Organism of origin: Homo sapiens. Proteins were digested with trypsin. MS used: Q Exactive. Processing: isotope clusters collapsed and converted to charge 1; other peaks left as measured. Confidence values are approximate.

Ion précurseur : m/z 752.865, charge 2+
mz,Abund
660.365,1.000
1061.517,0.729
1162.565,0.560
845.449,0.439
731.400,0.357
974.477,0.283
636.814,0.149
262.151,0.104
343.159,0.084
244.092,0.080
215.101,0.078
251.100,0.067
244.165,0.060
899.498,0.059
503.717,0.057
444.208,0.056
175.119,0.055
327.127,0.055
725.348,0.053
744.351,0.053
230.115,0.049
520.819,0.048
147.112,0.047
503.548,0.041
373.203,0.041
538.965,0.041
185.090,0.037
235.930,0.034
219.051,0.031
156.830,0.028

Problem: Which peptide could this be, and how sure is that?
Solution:
- VDQTSENAPTTVSR (prob. 99%)

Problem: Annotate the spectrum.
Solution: 175.119 = y1, 262.151 = y2, 660.365 = y6, 731.400 = y7, 845.449 = y8, 974.477 = y9, 1061.517 = y10, 1162.565 = y11, 215.101 = b2, 343.159 = b3, 444.208 = b4, 636.814 = y12-H2O^2, 744.351 = precursor-NH3^2, 230.115 = internal QT, 244.092 = internal DQ

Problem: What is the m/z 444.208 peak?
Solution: m/z 444.208 = b4; the first 4 residues (VDQT), charge 1+.

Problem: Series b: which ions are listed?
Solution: b2, b3 and b4.